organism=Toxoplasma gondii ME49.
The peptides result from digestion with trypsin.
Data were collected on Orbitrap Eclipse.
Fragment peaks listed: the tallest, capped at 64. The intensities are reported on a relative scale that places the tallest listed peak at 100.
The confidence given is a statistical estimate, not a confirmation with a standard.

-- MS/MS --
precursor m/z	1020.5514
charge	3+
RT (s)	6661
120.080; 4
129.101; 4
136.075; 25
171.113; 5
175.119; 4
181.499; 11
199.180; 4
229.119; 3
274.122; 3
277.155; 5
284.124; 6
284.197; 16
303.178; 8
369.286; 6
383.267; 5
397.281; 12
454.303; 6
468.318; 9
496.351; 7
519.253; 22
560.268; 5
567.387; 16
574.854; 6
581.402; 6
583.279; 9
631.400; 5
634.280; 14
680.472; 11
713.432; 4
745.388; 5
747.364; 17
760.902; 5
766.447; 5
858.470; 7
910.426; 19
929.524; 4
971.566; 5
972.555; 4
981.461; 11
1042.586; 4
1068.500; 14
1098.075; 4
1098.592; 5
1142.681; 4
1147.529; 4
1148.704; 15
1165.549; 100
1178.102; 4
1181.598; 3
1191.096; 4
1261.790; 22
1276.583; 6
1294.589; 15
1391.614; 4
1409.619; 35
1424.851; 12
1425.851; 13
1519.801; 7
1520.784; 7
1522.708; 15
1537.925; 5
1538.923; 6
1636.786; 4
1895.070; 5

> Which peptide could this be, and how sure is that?
VALIVALGKPADIYLIDEPSAYLDSEQR
How sure: 99%

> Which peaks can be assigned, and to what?
175.119 y1 | 303.178 y2 | 519.253 y4 | 634.280 y5 | 747.364 y6 | 910.426 y7 | 981.461 y8 | 1068.500 y9 | 1165.549 y10 | 583.279 y10²⁺ | 1294.589 y11 | 1409.619 y12 | 1522.708 y13 | 171.113 b2 | 284.197 b3 | 397.281 b4 | 496.351 b5 | 567.387 b6 | 680.472 b7 | 1148.704 b12 | 574.854 b12²⁺ | 1261.790 b13 | 631.400 b13²⁺ | 1424.851 b14 | 1537.925 b15 | 1147.529 y10-H2O | 1276.583 y11-H2O | 1391.614 y12-H2O | 369.286 a4 | 229.119 int DI | 277.155 int IY | 284.124 int PAD | 560.268 int PADIY | 136.075 Y immonium | 1425.851 b14 13C | 1538.923 b15 13C

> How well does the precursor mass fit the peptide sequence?
+3.2 ppm, based on a calculated m/z of 1020.5482.